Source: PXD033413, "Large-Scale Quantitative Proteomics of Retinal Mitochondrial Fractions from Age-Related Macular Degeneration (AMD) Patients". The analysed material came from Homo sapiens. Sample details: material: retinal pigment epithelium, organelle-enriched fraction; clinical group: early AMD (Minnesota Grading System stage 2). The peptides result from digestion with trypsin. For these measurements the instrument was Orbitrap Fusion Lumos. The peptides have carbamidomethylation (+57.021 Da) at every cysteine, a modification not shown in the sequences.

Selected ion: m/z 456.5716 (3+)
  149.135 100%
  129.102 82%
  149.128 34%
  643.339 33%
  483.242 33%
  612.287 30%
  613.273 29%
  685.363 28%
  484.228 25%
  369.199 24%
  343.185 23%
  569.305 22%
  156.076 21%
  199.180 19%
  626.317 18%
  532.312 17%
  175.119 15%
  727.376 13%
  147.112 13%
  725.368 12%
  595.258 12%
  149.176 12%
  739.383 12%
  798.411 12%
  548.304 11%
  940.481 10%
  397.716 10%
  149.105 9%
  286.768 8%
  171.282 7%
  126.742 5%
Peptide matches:
#1 KVETGQIENGHR (probable)
Modifications: none
Precursor mass error: -1.7 ppm
Bond coverage: 5 of 11
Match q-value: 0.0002
Neutral mass: 1366.693 Da
Fragment annotation: y1 at 175.119; y3 at 369.199; y4 at 483.242; y5 at 612.287; y6 at 725.368; b6 at 643.339; y5-NH3 at 595.258; b6-NH3 at 626.317